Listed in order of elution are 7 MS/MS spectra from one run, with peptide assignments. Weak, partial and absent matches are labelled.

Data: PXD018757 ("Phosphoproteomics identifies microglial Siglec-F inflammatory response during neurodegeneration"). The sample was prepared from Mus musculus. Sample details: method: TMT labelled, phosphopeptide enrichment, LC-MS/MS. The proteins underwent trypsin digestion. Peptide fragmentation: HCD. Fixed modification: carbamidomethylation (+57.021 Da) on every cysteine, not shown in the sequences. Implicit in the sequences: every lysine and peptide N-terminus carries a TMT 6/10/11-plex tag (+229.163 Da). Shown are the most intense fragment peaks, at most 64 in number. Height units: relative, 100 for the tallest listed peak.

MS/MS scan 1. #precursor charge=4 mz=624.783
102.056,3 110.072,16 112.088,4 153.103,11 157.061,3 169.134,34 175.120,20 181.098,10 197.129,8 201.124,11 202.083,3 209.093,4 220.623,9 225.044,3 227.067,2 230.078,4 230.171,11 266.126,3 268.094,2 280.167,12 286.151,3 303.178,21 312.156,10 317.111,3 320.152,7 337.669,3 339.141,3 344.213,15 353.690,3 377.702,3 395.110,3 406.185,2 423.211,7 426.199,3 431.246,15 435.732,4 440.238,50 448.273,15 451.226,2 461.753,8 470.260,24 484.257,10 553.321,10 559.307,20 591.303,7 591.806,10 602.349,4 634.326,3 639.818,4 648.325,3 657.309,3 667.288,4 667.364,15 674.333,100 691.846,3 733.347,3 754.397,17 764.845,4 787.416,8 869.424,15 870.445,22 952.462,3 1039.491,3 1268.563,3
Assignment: NSQDIT[Phospho]PVDNSM[Oxidation]DSNIHQR 99%
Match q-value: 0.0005
Ion assignments:
102.056,3[n/a] 110.072,16[H immonium] 112.088,4[R-NH3 immonium] 153.103,11[n/a] 157.061,3[n/a] 169.134,34[int(PV-CO)] 175.120,20[y1] 181.098,10[n/a] 197.129,8[int(PV)] 201.124,11[n/a] 202.083,3[int(NS)] 209.093,4[n/a] 220.623,9[y3 2+] 225.044,3[n/a] 227.067,2[n/a] 230.078,4[int(DN)] 230.171,11[intact tag] 266.126,3[int(HQ)] 268.094,2[n/a] 280.167,12[n/a] 286.151,3[y2-NH3] 303.178,21[y2] 312.156,10[int(PVD)] 317.111,3[int(DNS)] 320.152,7[n/a] 337.669,3[n/a] 339.141,3[n/a] 344.213,15[b1] 353.690,3[n/a] 377.702,3[y6 2+] 395.110,3[n/a] 406.185,2[n/a] 423.211,7[y3-NH3] 426.199,3[int(PVDN)] 431.246,15[b2] 435.732,4[n/a] 440.238,50[y3] 448.273,15[n/a] 451.226,2[n/a] 461.753,8[n/a] 470.260,24[n/a] 484.257,10[n/a] 553.321,10[y4] 559.307,20[b3] 591.303,7[n/a] 591.806,10[n/a] 602.349,4[n/a] 634.326,3[n/a] 639.818,4[n/a] 648.325,3[n/a] 657.309,3[b4-NH3] 667.288,4[n/a] 667.364,15[y5] 674.333,100[b4] 691.846,3[n/a] 733.347,3[n/a] 754.397,17[y6] 764.845,4[y13 2+] 787.416,8[b5] 869.424,15[y7] 870.445,22[n/a] 952.462,3[y8-CH4SO] 1039.491,3[y9-CH4SO] 1268.563,3[y11-CH4SO]

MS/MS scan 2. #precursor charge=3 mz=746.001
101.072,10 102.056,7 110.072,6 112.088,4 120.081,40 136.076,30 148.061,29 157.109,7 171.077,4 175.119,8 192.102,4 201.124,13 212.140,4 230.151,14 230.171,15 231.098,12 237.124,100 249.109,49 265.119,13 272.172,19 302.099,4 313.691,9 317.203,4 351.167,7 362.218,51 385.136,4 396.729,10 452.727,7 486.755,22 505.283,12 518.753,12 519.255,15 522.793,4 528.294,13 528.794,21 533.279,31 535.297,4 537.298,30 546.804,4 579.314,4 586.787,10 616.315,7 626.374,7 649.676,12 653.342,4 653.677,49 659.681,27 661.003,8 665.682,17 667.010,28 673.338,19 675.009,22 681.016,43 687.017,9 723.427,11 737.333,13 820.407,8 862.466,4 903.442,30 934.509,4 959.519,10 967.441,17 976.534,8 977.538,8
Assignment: STDM[Oxidation]GFT[Phospho]PPSS[Phospho]PPTRPR 95%
Ion assignments:
101.072,10[n/a] 102.056,7[n/a] 110.072,6[n/a] 112.088,4[R-NH3 immonium] 120.081,40[F immonium] 136.076,30[n/a] 148.061,29[n/a] 157.109,7[y1-H2O] 171.077,4[n/a] 175.119,8[y1] 192.102,4[n/a] 201.124,13[n/a] 212.140,4[n/a] 230.151,14[n/a] 230.171,15[intact tag] 231.098,12[n/a] 237.124,100[n/a] 249.109,49[n/a] 265.119,13[n/a] 272.172,19[y2] 302.099,4[n/a] 313.691,9[y5 2+] 317.203,4[b1] 351.167,7[n/a] 362.218,51[y6 2+] 385.136,4[n/a] 396.729,10[y7-H3PO4 2+] 452.727,7[n/a] 486.755,22[n/a] 505.283,12[a3] 518.753,12[n/a] 519.255,15[n/a] 522.793,4[n/a] 528.294,13[n/a] 528.794,21[n/a] 533.279,31[b3] 535.297,4[n/a] 537.298,30[y10-H3PO4 2+] 546.804,4[n/a] 579.314,4[n/a] 586.787,10[n/a] 616.315,7[b4-CH4SO] 626.374,7[y5] 649.676,12[n/a] 653.342,4[n/a] 653.677,49[n/a] 659.681,27[n/a] 661.003,8[n/a] 665.682,17[n/a] 667.010,28[n/a] 673.338,19[b5-CH4SO] 675.009,22[n/a] 681.016,43[n/a] 687.017,9[n/a] 723.427,11[y6] 737.333,13[b5] 820.407,8[b6-CH4SO] 862.466,4[n/a] 903.442,30[n/a] 934.509,4[n/a] 959.519,10[n/a] 967.441,17[b7-H3PO4] 976.534,8[y9-H3PO4] 977.538,8[y9-H3PO4 iso1]

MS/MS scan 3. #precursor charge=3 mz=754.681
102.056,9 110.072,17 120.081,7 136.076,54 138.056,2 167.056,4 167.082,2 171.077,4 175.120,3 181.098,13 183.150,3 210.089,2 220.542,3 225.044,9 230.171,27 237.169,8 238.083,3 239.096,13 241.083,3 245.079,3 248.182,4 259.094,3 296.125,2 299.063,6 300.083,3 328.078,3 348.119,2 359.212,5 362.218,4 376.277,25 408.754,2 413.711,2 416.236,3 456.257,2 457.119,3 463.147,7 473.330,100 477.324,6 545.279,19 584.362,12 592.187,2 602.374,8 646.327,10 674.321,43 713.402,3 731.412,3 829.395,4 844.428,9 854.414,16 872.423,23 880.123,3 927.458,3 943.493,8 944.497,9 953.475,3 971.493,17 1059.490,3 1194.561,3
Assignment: EGEEPTVYS[Phospho]DDEEPK 80%; or EGEEPTVY[Phospho]SDDEEPK 15%
The fragments leave the site open.
Ion assignments (best match):
102.056,9[E immonium] 110.072,17[n/a] 120.081,7[n/a] 136.076,54[Y immonium] 138.056,2[n/a] 167.056,4[n/a] 167.082,2[n/a] 171.077,4[n/a] 175.120,3[n/a] 181.098,13[n/a] 183.150,3[n/a] 210.089,2[n/a] 220.542,3[n/a] 225.044,9[n/a] 230.171,27[intact tag] 237.169,8[y2 2+] 238.083,3[n/a] 239.096,13[n/a] 241.083,3[int(EE-H2O)] 245.079,3[int(DE)] 248.182,4[n/a] 259.094,3[int(EE)] 296.125,2[n/a] 299.063,6[n/a] 300.083,3[n/a] 328.078,3[n/a] 348.119,2[n/a] 359.212,5[b1] 362.218,4[n/a] 376.277,25[y1] 408.754,2[n/a] 413.711,2[n/a] 416.236,3[b2] 456.257,2[n/a] 457.119,3[n/a] 463.147,7[n/a] 473.330,100[y2] 477.324,6[n/a] 545.279,19[b3] 584.362,12[y3-H2O] 592.187,2[n/a] 602.374,8[y3] 646.327,10[a4] 674.321,43[b4] 713.402,3[y4-H2O] 731.412,3[y4] 829.395,4[n/a] 844.428,9[a6] 854.414,16[b6-H2O] 872.423,23[b6] 880.123,3[n/a] 927.458,3[n/a] 943.493,8[a7] 944.497,9[a7 iso1] 953.475,3[b7-H2O] 971.493,17[b7] 1059.490,3[n/a] 1194.561,3[n/a]

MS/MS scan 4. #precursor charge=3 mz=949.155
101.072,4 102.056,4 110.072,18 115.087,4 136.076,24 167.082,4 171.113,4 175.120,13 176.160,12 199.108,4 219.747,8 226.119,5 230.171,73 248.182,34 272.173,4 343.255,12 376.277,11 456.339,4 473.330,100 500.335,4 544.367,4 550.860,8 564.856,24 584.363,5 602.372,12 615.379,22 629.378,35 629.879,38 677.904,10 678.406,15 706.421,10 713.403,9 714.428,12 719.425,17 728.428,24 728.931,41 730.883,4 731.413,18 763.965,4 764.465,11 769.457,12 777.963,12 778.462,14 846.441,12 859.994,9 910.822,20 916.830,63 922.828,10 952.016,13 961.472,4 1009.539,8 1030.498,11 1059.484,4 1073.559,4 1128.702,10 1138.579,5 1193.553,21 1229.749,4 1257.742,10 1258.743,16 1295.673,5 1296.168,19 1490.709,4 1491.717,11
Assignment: LLKEGEEPTVYS[Phospho]DDEEPK 99%
Ion assignments:
101.072,4[n/a] 102.056,4[E immonium] 110.072,18[n/a] 115.087,4[n/a] 136.076,24[Y immonium] 167.082,4[n/a] 171.113,4[int(PT-CO)] 175.120,13[n/a] 176.160,12[n/a] 199.108,4[int(PT)] 219.747,8[n/a] 226.119,5[n/a] 230.171,73[intact tag] 248.182,34[n/a] 272.173,4[n/a] 343.255,12[b1] 376.277,11[y1] 456.339,4[b2] 473.330,100[y2] 500.335,4[b5 2+] 544.367,4[n/a] 550.860,8[n/a] 564.856,24[b6 2+] 584.363,5[y3-H2O] 602.372,12[y3] 615.379,22[n/a] 629.378,35[b7 2+] 629.879,38[b7 2+ iso1] 677.904,10[b8 2+] 678.406,15[b8 2+ iso1] 706.421,10[n/a] 713.403,9[y4-H2O] 714.428,12[n/a] 719.425,17[b9-H2O 2+] 728.428,24[b9 2+] 728.931,41[b9 2+ iso1] 730.883,4[n/a] 731.413,18[y4] 763.965,4[n/a] 764.465,11[n/a] 769.457,12[b10-NH3 2+] 777.963,12[b10 2+] 778.462,14[b10 2+ iso1] 846.441,12[y5] 859.994,9[n/a] 910.822,20[n/a] 916.830,63[n/a] 922.828,10[n/a] 952.016,13[n/a] 961.472,4[y6] 1009.539,8[n/a] 1030.498,11[y7-H3PO4] 1059.484,4[n/a] 1073.559,4[b15-H3PO4 2+] 1128.702,10[b6] 1138.579,5[n/a] 1193.553,21[y8-H3PO4] 1229.749,4[a7] 1257.742,10[b7] 1258.743,16[n/a] 1295.673,5[n/a] 1296.168,19[n/a] 1490.709,4[n/a] 1491.717,11[n/a]

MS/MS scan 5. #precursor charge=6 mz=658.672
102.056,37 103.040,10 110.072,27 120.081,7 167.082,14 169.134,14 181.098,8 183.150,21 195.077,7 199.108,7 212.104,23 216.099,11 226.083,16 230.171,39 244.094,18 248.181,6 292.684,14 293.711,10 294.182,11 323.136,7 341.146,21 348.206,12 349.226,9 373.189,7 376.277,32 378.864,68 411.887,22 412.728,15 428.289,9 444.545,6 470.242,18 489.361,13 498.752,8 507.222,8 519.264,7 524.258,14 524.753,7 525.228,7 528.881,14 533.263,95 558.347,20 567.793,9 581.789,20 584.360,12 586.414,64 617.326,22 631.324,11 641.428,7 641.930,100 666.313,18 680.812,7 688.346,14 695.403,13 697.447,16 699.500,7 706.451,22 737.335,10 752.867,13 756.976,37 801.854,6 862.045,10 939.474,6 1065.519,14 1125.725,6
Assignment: ITNHEDGS[Phospho]PVNEPNETT[Phospho]PLTEPEKLPLK 75%; or ITNHEDGS[Phospho]PVNEPNET[Phospho]TPLTEPEKLPLK 20%
The fragments leave the site open.
Ion assignments (best match):
102.056,37[E immonium] 103.040,10[n/a] 110.072,27[H immonium] 120.081,7[n/a] 167.082,14[n/a] 169.134,14[n/a] 181.098,8[n/a] 183.150,21[n/a] 195.077,7[n/a] 199.108,7[n/a] 212.104,23[int(PN)] 216.099,11[int(TN)] 226.083,16[int(NE-H2O)] 230.171,39[intact tag] 244.094,18[int(NE)] 248.181,6[n/a] 292.684,14[n/a] 293.711,10[y3 2+] 294.182,11[n/a] 323.136,7[int(NEP-H2O)] 341.146,21[int(NEP)] 348.206,12[b4 2+] 349.226,9[n/a] 373.189,7[n/a] 376.277,32[y1] 378.864,68[n/a] 411.887,22[n/a] 412.728,15[b5 2+] 428.289,9[y7 3+] 444.545,6[n/a] 470.242,18[b6 2+] 489.361,13[y2] 498.752,8[b7 2+] 507.222,8[n/a] 519.264,7[n/a] 524.258,14[n/a] 524.753,7[n/a] 525.228,7[n/a] 528.881,14[y5 2+] 533.263,95[b8-H3PO4 2+] 558.347,20[b3] 567.793,9[n/a] 581.789,20[b9-H3PO4 2+] 584.360,12[int(PEK)] 586.414,64[y3] 617.326,22[n/a] 631.324,11[b10-H3PO4 2+] 641.428,7[n/a] 641.930,100[y7 2+] 666.313,18[n/a] 680.812,7[n/a] 688.346,14[b11-H3PO4 2+] 695.403,13[b4] 697.447,16[y8-H2O 2+] 699.500,7[y4] 706.451,22[y8 2+] 737.335,10[b11 2+] 752.867,13[b12-H3PO4 2+] 756.976,37[y9 2+] 801.854,6[b12 2+] 862.045,10[y11 2+] 939.474,6[b6] 1065.519,14[b8-H3PO4] 1125.725,6[n/a]

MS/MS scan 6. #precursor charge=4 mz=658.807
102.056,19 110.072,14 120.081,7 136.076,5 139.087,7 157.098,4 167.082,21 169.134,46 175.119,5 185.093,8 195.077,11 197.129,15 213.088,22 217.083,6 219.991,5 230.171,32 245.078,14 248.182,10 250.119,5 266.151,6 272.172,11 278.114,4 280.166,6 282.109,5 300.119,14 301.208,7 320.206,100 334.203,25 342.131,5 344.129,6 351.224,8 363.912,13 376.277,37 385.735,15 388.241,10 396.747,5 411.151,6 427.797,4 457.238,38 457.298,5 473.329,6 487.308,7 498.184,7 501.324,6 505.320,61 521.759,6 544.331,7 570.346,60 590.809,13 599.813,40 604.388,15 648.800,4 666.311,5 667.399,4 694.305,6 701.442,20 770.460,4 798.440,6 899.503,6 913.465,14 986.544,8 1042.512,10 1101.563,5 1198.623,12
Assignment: ASLS[Phospho]PMDEPVPDSES[Phospho]PVEK 98%
Ion assignments:
102.056,19[E immonium] 110.072,14[n/a] 120.081,7[n/a] 136.076,5[n/a] 139.087,7[n/a] 157.098,4[n/a] 167.082,21[n/a] 169.134,46[n/a] 175.119,5[n/a] 185.093,8[n/a] 195.077,11[n/a] 197.129,15[n/a] 213.088,22[n/a] 217.083,6[n/a] 219.991,5[n/a] 230.171,32[intact tag] 245.078,14[n/a] 248.182,10[n/a] 250.119,5[n/a] 266.151,6[n/a] 272.172,11[n/a] 278.114,4[n/a] 280.166,6[n/a] 282.109,5[int(PDS-H2O)] 300.119,14[int(PDS)] 301.208,7[b1] 320.206,100[n/a] 334.203,25[n/a] 342.131,5[int(DEP)] 344.129,6[int(PMD)] 351.224,8[y4 2+] 363.912,13[n/a] 376.277,37[y1] 385.735,15[y5-H3PO4 2+] 388.241,10[b2] 396.747,5[n/a] 411.151,6[n/a] 427.797,4[n/a] 457.238,38[n/a] 457.298,5[n/a] 473.329,6[a3] 487.308,7[y2-H2O] 498.184,7[n/a] 501.324,6[b3] 505.320,61[y2] 521.759,6[n/a] 544.331,7[n/a] 570.346,60[b4-H3PO4] 590.809,13[n/a] 599.813,40[y9-H3PO4 2+] 604.388,15[y3] 648.800,4[y9 2+] 666.311,5[n/a] 667.399,4[b5-H3PO4] 694.305,6[n/a] 701.442,20[y4] 770.460,4[y5-H3PO4] 798.440,6[b6-H3PO4] 899.503,6[y6-H3PO4] 913.465,14[b7-H3PO4] 986.544,8[y7-H3PO4] 1042.512,10[b8-H3PO4] 1101.563,5[y8-H3PO4] 1198.623,12[y9-H3PO4]

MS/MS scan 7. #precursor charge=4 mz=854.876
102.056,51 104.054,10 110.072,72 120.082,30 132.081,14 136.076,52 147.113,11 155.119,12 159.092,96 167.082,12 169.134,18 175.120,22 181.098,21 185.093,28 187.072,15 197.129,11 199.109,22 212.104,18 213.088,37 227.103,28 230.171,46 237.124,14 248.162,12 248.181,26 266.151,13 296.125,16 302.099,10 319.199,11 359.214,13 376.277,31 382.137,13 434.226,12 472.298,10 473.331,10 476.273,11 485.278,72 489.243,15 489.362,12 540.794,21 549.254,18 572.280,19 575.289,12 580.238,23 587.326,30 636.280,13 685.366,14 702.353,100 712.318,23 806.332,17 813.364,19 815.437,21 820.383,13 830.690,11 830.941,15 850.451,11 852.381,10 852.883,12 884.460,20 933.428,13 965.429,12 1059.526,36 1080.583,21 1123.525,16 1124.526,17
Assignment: ELDDIS[Phospho]LT[Phospho]PDPEPTHEDPNYLM[Oxidation]ANER 60%; or ELDDISLT[Phospho]PDPEPT[Phospho]HEDPNYLM[Oxidation]ANER 15%; or ELDDIS[Phospho]LTPDPEPT[Phospho]HEDPNYLM[Oxidation]ANER 10%
The fragments leave the site open.
Ion assignments (best match):
102.056,51[E immonium] 104.054,10[M immonium] 110.072,72[H immonium] 120.082,30[n/a] 132.081,14[n/a] 136.076,52[Y immonium] 147.113,11[n/a] 155.119,12[n/a] 159.092,96[n/a] 167.082,12[n/a] 169.134,18[n/a] 175.120,22[y1] 181.098,21[n/a] 185.093,28[n/a] 187.072,15[n/a] 197.129,11[n/a] 199.109,22[n/a] 212.104,18[n/a] 213.088,37[n/a] 227.103,28[n/a] 230.171,46[intact tag] 237.124,14[n/a] 248.162,12[n/a] 248.181,26[n/a] 266.151,13[n/a] 296.125,16[n/a] 302.099,10[n/a] 319.199,11[n/a] 359.214,13[b1] 376.277,31[n/a] 382.137,13[int(HED)] 434.226,12[n/a] 472.298,10[b2] 473.331,10[n/a] 476.273,11[n/a] 485.278,72[n/a] 489.243,15[y4] 489.362,12[n/a] 540.794,21[n/a] 549.254,18[n/a] 572.280,19[y5-CH4SO] 575.289,12[n/a] 580.238,23[int(PTHED)] 587.326,30[b3] 636.280,13[y5] 685.366,14[y6-CH4SO] 702.353,100[b4] 712.318,23[n/a] 806.332,17[n/a] 813.364,19[n/a] 815.437,21[b5] 820.383,13[n/a] 830.690,11[n/a] 830.941,15[n/a] 850.451,11[n/a] 852.381,10[n/a] 852.883,12[n/a] 884.460,20[b6-H3PO4] 933.428,13[n/a] 965.429,12[n/a] 1059.526,36[y9-CH4SO] 1080.583,21[n/a] 1123.525,16[y9] 1124.526,17[y9 iso1]